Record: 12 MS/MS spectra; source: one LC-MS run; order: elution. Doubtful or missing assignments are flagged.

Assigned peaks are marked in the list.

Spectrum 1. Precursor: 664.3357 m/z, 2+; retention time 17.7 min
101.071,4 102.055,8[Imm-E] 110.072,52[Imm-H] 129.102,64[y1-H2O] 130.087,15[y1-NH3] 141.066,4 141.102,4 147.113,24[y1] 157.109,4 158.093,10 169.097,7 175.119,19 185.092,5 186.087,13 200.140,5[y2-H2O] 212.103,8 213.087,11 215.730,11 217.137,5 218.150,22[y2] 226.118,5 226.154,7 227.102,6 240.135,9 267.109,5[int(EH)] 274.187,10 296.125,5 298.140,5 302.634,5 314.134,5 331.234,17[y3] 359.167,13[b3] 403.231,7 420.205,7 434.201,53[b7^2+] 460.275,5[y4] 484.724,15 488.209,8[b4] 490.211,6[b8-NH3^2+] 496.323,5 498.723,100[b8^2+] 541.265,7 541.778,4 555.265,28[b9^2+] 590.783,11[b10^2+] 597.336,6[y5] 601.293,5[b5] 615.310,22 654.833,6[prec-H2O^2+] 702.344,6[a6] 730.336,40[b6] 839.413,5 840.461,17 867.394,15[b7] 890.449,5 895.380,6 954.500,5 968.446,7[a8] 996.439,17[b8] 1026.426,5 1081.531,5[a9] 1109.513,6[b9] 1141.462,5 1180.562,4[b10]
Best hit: RSDELEHELAK via the M+1 peak (confident, 99%)
Modified residues: none
Monoisotopic mass: 1325.6575 Da
Bond coverage: 8 of 10
Organism: Echinococcus multilocularis
Order not fixed by the main ion series: R1-D3

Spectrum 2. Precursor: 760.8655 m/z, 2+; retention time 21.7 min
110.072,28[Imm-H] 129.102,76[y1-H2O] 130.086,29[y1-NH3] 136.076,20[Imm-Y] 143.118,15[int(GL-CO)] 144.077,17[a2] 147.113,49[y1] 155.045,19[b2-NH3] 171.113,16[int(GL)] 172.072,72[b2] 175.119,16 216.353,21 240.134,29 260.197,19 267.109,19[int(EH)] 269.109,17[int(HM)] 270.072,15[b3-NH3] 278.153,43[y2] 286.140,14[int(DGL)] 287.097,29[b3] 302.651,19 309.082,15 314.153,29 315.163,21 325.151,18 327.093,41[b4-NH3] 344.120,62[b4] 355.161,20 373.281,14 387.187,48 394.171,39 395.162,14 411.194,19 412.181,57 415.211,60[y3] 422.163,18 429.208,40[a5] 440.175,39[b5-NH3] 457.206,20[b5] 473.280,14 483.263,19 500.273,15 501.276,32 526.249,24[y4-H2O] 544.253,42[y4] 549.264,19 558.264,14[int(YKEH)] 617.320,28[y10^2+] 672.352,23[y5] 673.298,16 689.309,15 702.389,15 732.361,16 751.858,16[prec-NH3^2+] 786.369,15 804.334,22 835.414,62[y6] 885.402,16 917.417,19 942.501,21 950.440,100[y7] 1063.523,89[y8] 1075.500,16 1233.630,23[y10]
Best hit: NGDGLIDYKEHMK via the M+1 peak (confident, 99%)
Modified residues: none
Monoisotopic mass: 1518.7137 Da
Bond coverage: 11 of 12
Organism: Echinococcus multilocularis
Order not fixed by the main ion series: N1-G2

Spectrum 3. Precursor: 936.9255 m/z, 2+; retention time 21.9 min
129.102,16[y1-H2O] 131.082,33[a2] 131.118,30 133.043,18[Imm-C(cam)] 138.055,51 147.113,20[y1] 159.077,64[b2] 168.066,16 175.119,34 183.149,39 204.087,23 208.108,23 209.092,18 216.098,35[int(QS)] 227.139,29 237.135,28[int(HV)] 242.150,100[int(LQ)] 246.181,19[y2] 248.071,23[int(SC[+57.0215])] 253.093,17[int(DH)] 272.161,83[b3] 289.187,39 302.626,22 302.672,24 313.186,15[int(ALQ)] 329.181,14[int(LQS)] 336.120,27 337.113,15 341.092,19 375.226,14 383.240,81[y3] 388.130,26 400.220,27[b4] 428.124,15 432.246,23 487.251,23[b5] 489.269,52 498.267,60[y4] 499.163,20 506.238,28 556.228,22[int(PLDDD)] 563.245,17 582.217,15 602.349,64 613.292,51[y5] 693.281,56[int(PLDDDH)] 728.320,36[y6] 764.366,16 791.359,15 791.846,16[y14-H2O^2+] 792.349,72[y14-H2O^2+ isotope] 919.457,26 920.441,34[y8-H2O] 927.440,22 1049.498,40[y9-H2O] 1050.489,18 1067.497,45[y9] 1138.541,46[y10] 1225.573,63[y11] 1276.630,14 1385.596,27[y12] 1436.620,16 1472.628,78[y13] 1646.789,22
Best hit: SALQSC[+57.0215]SAEPLDDDHVK via the M+1 peak (confident, 99%)
Modified residues: carbamidomethylation on C6
Monoisotopic mass: 1870.8367 Da
Bond coverage: 13 of 16
Organism: Echinococcus multilocularis
Order not fixed by the main ion series: S1-A2, E9-L11

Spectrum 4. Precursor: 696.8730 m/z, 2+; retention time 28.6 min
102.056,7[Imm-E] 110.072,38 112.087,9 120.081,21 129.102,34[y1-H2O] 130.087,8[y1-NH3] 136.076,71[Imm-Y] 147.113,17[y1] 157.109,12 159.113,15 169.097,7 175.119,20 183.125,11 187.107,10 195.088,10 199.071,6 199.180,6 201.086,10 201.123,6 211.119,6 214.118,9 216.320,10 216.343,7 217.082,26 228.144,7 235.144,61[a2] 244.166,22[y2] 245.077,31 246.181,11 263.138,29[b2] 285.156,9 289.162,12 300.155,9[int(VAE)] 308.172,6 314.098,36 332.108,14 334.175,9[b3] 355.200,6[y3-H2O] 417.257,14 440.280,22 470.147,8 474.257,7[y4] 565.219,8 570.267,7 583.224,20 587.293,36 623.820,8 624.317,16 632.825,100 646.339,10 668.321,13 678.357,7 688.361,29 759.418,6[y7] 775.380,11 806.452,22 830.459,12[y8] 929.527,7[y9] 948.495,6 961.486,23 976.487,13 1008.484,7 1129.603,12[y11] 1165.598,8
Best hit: YVAEVATAITEPK via the M+1 peak (confident, 99%)
Modified residues: none
Monoisotopic mass: 1390.7344 Da
Bond coverage: 8 of 12
Organism: Echinococcus multilocularis
Order not fixed by the main ion series: Y1-V2, T7-I9, T10-E11

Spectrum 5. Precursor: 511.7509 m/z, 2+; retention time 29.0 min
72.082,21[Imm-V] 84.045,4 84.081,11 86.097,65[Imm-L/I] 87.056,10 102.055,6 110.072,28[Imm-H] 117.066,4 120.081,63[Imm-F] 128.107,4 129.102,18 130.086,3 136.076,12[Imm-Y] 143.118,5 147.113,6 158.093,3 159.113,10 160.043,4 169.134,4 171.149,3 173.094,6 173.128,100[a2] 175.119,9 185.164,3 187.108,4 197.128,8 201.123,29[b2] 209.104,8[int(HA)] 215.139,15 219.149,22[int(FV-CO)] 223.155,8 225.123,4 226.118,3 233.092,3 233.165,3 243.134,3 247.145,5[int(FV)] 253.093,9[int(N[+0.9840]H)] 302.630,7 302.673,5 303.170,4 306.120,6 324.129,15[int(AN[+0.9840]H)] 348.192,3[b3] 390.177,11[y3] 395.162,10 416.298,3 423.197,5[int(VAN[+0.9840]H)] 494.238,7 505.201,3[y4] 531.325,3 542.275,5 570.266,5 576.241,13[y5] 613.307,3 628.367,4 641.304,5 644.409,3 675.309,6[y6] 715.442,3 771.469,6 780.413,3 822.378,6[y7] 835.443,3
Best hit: SLFVAN[+0.9840]HAY (likely, 65%)

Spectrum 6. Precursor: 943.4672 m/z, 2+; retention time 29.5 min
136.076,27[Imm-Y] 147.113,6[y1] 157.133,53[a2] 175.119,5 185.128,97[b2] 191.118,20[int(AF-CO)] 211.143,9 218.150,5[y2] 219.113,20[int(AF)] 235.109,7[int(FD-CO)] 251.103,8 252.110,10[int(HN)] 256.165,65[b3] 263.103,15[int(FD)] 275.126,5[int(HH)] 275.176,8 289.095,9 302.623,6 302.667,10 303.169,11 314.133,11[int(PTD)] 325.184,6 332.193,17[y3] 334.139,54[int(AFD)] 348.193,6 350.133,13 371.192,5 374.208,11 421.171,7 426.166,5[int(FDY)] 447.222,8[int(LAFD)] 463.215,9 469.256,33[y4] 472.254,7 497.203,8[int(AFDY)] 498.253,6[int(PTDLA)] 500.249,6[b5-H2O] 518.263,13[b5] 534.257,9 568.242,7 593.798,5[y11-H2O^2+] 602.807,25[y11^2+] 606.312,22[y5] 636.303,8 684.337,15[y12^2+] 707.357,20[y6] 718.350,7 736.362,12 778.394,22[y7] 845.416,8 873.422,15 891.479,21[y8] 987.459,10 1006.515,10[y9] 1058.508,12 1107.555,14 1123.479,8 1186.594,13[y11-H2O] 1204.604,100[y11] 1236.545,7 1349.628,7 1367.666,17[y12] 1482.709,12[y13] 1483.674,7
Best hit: ALAFDYPTDLATHHNAK via the M+1 peak (confident, 99%)
Modified residues: none
Monoisotopic mass: 1883.9166 Da
Bond coverage: 14 of 16
Organism: Echinococcus multilocularis
Order not fixed by the main ion series: A1-L2, P7-T8

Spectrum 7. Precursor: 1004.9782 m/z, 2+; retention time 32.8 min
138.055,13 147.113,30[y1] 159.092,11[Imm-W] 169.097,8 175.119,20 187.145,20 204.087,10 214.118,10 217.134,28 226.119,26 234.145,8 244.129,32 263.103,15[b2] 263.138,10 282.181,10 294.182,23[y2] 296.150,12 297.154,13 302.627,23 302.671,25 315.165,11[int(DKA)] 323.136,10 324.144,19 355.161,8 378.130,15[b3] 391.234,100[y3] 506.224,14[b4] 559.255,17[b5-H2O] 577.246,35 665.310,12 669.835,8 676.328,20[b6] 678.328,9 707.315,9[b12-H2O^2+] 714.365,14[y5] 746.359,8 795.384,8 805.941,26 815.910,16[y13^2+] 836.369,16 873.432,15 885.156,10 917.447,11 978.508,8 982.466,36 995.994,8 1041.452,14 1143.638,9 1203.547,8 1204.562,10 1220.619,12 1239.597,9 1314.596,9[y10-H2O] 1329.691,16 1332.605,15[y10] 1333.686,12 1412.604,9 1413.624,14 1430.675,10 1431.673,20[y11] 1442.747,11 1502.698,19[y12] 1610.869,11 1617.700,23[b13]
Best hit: FDDKAVQ[+0.9840]DDMKHWPFK via the M+1 peak (probable, 90%)
Modified residues: deamidation on Q7
Monoisotopic mass: 2006.9196 Da
Bond coverage: 9 of 15
Organism: Echinococcus multilocularis
Order not fixed by the main ion series: F1-D2, Q7-K11, H12-W13

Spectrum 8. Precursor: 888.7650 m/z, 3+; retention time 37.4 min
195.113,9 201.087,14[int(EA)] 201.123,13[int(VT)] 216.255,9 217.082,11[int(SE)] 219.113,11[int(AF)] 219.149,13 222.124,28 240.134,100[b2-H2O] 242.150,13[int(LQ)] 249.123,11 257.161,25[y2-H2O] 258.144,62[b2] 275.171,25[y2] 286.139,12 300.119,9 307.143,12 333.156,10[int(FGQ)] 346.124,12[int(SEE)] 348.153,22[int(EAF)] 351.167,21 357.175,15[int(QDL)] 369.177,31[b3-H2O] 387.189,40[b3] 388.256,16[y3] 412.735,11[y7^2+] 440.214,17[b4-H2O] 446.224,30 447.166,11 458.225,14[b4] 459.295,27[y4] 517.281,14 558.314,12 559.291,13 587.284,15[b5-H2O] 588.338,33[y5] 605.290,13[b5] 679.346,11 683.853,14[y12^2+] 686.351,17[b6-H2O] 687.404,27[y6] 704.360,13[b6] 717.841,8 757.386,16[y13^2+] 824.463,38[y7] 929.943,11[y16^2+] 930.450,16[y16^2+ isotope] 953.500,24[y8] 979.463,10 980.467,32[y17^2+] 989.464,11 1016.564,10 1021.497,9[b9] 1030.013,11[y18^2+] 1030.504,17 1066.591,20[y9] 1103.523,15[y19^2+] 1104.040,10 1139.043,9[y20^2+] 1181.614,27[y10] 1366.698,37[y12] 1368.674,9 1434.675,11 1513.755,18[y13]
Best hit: EKEAFVTSEEFGQDLEHVEALQK via the M+1 peak (confident, 99%)
Modified residues: none
Monoisotopic mass: 2662.2762 Da
Bond coverage: 18 of 22
Organism: Echinococcus multilocularis
Order not fixed by the main ion series: E1-K2, S8-E9, G12-Q13, Q22-K23

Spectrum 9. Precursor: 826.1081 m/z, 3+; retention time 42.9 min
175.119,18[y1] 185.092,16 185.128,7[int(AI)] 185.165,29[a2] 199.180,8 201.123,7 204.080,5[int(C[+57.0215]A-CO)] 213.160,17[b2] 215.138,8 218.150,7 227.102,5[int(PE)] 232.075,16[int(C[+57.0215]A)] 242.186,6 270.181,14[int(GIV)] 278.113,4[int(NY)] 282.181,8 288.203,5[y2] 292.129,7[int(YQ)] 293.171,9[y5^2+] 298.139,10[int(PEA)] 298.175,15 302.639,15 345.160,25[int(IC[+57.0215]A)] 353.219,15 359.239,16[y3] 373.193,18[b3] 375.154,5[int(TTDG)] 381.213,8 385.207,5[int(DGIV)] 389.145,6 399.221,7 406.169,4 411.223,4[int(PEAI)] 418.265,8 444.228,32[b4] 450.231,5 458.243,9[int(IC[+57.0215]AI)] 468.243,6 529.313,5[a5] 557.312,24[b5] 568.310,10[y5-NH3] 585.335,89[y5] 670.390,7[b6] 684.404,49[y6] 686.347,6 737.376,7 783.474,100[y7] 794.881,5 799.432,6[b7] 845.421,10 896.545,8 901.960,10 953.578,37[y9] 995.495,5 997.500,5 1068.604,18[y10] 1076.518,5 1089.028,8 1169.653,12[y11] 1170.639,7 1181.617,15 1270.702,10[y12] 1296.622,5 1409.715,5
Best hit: VIC[+57.0215]AILENYQTTDGIVVPEAIR via the M+2 peak (confident, 98%)
Modified residues: carbamidomethylation on C3
Monoisotopic mass: 2473.2887 Da
Bond coverage: 16 of 21
Organism: Echinococcus multilocularis
Order not fixed by the main ion series: V1-I2, N8-Q10, G14-I15, P18-E19

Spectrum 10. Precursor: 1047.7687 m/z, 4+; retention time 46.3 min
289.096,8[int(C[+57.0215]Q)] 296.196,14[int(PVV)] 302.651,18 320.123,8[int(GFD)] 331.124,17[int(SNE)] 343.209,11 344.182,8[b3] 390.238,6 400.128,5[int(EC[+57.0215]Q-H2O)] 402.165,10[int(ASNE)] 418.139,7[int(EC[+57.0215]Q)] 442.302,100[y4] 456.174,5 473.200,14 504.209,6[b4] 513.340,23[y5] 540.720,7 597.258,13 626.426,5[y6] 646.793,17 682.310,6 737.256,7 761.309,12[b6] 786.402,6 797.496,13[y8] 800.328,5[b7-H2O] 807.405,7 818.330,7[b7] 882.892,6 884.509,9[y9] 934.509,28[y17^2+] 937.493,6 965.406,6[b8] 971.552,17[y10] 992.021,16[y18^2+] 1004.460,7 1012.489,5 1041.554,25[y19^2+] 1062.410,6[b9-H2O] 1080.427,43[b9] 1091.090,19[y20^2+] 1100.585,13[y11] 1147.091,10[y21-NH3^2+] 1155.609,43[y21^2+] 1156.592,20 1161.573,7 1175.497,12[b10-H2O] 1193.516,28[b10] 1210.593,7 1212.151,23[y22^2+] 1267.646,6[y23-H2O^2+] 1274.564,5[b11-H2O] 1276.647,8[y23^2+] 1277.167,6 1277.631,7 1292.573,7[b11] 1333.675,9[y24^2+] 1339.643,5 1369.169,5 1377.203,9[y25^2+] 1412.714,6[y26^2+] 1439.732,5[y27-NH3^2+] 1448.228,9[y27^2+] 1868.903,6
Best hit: TLEC[+57.0215]QEGFDLVAASNEIEVVDNRPTWLESSGNLAPVVK via the M+1 peak (confident, 99%)
Modified residues: carbamidomethylation on C4
Monoisotopic mass: 4186.0529 Da
Bond coverage: 25 of 37
Organism: Echinococcus multilocularis
Order not fixed by the main ion series: T1-E3, Q5-E6, N22-L27, G31-N32, P35-K38

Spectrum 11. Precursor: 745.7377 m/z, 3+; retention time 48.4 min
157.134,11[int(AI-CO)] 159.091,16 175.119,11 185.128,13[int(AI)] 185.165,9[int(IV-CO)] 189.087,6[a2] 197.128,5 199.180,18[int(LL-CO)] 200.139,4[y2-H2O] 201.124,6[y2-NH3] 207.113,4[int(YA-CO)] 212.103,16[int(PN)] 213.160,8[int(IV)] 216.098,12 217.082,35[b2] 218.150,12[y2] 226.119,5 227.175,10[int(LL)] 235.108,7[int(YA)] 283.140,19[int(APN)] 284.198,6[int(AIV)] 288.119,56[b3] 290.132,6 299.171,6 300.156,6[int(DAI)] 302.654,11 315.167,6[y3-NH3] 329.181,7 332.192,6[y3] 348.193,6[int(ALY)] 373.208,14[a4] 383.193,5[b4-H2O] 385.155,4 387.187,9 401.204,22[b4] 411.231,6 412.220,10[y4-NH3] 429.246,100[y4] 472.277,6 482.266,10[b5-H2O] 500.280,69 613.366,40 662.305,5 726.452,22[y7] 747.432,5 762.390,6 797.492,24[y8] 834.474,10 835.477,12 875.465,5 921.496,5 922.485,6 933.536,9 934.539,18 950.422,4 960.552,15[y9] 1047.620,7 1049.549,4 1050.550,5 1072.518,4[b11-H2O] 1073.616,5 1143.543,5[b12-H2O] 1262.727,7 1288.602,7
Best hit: TDAIVLSSSESALYALLAPNAK via the M+1 peak (confident, 99%)
Modified residues: none
Monoisotopic mass: 2233.1842 Da
Bond coverage: 9 of 21
Organism: Echinococcus multilocularis
Order not fixed by the main ion series: T1-D2, V5-L13, L16-A18, A21-K22

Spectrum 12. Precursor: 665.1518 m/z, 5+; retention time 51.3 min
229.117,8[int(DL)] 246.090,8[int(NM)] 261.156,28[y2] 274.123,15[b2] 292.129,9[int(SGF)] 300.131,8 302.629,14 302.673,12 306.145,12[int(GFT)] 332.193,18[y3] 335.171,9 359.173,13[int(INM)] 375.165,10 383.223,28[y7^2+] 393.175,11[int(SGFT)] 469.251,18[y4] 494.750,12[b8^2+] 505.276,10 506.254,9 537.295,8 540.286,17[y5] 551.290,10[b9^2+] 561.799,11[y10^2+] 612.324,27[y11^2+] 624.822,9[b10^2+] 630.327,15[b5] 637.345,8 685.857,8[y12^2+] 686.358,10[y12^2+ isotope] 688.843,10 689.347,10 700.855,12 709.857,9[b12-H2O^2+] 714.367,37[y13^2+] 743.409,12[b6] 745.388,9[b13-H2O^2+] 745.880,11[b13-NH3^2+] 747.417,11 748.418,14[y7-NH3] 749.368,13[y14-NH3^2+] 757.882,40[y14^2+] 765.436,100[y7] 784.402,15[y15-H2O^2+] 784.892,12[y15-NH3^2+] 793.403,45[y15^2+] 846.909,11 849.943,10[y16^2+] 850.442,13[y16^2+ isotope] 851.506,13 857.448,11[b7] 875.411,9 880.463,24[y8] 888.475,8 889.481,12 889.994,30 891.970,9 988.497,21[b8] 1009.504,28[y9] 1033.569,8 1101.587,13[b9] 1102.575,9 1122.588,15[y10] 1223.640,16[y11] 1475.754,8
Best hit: IC[+57.0215]KDLINMLFSTALLASGFTLEDPKAHANK via the M+3 peak (confident, 99%)
Modified residues: carbamidomethylation on C2
Monoisotopic mass: 3317.7152 Da
Bond coverage: 21 of 29
Organism: Echinococcus multilocularis
Order not fixed by the main ion series: I1-C2, K3-L5, S11-L14, P24-K25, N29-K30

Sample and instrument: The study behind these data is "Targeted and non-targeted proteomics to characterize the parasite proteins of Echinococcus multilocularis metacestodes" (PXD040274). The sample was sourced from Echinococcus multilocularis. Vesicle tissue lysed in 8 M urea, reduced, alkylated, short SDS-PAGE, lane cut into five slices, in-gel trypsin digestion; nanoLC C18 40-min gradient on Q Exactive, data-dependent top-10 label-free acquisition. Experimental condition: material: metacestode vesicle tissue; method: nanoLC C18, Q Exactive, data-dependent label-free. Proteolysis was carried out with trypsin. Fragmentation mode: HCD.